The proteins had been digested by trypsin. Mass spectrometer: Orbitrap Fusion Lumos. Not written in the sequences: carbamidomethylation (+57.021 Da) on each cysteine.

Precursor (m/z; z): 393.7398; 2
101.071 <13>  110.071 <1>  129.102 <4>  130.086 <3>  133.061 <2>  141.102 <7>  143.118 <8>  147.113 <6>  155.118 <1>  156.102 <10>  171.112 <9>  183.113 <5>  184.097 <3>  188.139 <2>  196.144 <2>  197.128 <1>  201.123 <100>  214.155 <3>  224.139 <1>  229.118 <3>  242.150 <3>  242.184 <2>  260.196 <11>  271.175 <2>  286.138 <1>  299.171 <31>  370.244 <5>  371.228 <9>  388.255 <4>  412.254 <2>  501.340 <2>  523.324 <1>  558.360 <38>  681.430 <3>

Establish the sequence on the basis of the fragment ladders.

Charge 2+ and m/z 393.7398 put the neutral mass of the precursor at 785.465 Da.

The y ladder begins at 19.018 (water plus a proton) and is read from the C-terminus:
y1 147.113: +128.095 = K
y2 260.196: +113.083 = L/I
y3 388.255: +128.059 = Q
y4 501.340: +113.085 = L/I
y5 558.360: +57.020 = G
From: last y ion; to: whole peptide (MH+); difference: 228.11 = a gap consistent with D + L/I, or E + V, or M + P

The b-ion series, read from the N-terminus, with a start of 1.007 (one proton):
b2 229.118: +228.111 = a gap consistent with D + L/I, or E + V, or M + P
b3 286.138: +57.020 = G

That gives [228.111]GLQLK; these steps do not settle the rest. Read L as L or I.

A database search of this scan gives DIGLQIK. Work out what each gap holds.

The gap of 228.111 is DI, calculated 228.111.
Its calculated mass is 785.465 Da, and the precursor gives 785.465.

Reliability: high
Annotation: 147.113 (y1), 260.196 (y2), 388.255 (y3), 501.340 (y4), 558.360 (y5), 229.118 (b2), 286.138 (b3), 129.102 (y1-H2O), 130.086 (y1-NH3), 242.184 (y2-H2O), 370.244 (y3-H2O), 371.228 (y3-NH3), 201.123 (a2), 143.118 (internal-IG-CO), 171.112 (internal-IG), 214.155 (internal-LQ-CO), 242.150 (internal-LQ), 299.171 (internal-GLQ), 412.254 (internal-IGLQ), 101.071 (imm. Q)